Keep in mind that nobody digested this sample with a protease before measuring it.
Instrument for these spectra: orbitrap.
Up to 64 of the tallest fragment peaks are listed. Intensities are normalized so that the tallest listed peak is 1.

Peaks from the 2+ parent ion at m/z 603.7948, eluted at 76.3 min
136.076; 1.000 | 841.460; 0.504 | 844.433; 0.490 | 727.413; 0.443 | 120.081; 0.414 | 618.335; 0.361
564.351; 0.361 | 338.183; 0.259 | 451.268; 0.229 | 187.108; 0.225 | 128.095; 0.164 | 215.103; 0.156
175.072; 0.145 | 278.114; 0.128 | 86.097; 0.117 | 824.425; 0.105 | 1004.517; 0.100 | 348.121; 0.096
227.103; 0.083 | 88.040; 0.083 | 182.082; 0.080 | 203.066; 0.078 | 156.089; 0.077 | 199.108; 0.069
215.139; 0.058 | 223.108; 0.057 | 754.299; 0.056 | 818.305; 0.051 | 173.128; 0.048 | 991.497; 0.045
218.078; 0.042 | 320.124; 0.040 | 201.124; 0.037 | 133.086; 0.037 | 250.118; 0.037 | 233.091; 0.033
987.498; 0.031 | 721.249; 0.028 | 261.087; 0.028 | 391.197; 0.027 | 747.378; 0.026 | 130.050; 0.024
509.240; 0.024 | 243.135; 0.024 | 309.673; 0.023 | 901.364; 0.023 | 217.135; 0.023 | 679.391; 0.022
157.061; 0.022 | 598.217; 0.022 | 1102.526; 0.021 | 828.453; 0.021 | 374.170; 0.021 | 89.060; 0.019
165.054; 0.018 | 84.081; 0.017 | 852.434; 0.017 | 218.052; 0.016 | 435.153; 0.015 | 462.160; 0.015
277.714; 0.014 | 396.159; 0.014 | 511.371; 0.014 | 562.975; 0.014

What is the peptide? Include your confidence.
DSYNYLIRY
Estimated probability: 99%

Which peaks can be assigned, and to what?
86.097 → imm L/I
88.040 → a1
136.076 → imm Y
175.072 → a2
182.082 → y1
203.066 → b2
250.118 → internal YN-CO
278.114 → internal YN
338.183 → y2
348.121 → b3-H2O
391.197 → internal NYL
451.268 → y3
462.160 → b4-H2O
564.351 → y4
727.413 → y5
824.425 → y6-NH3
841.460 → y6
987.498 → y7-NH3
1004.517 → y7

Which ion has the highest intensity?
mz=136.076; ion=imm Y; description=the immonium ion of tyrosine

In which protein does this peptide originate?
TAF5-like RNA polymerase II p300/CBP-associated factor-associated factor 65 kDa subunit 5L (TAF5L, O75529), residues 170 to 178.

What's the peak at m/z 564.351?
m/z 564.351 is assigned as y4, that is, the last 4 residues (LIRY), charge 1+.